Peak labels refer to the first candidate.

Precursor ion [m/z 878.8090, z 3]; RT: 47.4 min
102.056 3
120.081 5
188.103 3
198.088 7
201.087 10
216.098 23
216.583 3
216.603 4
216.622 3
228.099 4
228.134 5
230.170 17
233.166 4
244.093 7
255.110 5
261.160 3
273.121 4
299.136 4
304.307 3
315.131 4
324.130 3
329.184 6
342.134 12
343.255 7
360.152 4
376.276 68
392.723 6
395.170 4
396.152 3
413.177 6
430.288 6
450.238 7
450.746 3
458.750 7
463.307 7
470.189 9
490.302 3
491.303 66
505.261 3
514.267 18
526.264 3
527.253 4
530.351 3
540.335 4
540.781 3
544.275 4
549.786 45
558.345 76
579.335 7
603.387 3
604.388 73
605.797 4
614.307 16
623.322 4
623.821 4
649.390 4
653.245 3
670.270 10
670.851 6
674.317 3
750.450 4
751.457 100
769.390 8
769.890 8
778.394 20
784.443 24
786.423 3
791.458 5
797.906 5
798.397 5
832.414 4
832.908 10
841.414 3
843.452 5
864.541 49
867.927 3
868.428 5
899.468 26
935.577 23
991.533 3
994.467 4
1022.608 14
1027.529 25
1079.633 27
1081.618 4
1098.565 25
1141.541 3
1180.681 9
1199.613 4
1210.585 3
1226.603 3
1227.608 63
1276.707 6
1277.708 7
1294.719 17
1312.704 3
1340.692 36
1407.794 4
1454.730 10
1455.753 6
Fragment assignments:
376.276	y1
491.303	y2
604.388	y3
751.457	y4
864.541	y5
935.577	y6
1022.608	y7
1079.633	y8
1180.681	y9
1294.719	y10
1407.794	y11
343.255	b1
430.288	b2
558.345	b3
784.443	b5
899.468	b6
1027.529	b7
1098.565	b8
1227.608	b9
1340.692	b10
1454.730	b11
1276.707	y10-H2O
540.335	b3-H2O
1210.585	b9-NH3
530.351	a3
1199.613	a9
1312.704	a10
188.103	internal SQ-CO
198.088	internal SQ-H2O
201.087	internal AE
216.098	internal SQ
228.134	internal IN
233.166	internal LF-CO
244.093	internal DQ
255.110	internal NTG-H2O
261.160	internal LF
273.121	internal NTG
315.131	internal DQA
329.184	internal INT
360.152	internal NTGS
470.189	internal QPED
670.270	internal PEDQAE
102.056	immonium E
120.081	immonium F
230.170	cleaved tag
1277.708	y10-H2O M+1
Possible sequences:
1) [TMT6plex]-LSQPEDQAEINTGSALFIDK[TMT6plex] (prob. 0.99)
Formula: C110[13C]8H190N26[15N]2O39; Monoisotopic mass: 2633.3954 Da; Explained intensity: 74%; Bond coverage: 18 of 19; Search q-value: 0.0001

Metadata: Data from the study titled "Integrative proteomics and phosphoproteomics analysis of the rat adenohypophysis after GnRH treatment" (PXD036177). Organism: Rattus norvegicus. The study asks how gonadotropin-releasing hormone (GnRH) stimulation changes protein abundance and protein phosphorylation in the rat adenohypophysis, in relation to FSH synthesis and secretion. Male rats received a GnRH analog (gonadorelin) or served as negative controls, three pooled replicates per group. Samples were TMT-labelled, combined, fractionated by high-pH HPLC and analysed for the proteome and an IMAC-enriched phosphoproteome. Digestion enzyme: trypsin. Fragmentation: HCD; instrument: Q Exactive HF.